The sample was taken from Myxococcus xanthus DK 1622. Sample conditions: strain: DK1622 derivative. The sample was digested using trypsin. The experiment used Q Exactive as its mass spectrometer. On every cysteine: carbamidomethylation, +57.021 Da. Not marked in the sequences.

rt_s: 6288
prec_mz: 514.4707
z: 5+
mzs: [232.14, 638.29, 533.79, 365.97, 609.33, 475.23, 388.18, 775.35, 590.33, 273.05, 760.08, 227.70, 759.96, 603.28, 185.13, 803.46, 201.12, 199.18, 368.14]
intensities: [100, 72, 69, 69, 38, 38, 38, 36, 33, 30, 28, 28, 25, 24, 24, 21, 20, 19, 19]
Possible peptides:
1) ERDALKNPAALLALMWHYAGDGR [probable, 90%]
Elemental formula: C114H178N34O32S | Precursor error: +4.0 ppm | Bonds covered: 7 of 22 | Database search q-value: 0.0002 | Protein: Glucose-6-phosphate isomerase (pgi, Q1CX51) | Residues: 273-295 | Taxon: Myxococcus xanthus | Observed mass: 2567.317 Da
Fragment assignments: 232.14 y2, 638.29 y6, 533.79 b10²⁺, 475.23 y5, 388.18 y7²⁺, 775.35 y7, 590.33 b11²⁺, 603.28 y10²⁺, 185.13 internal AL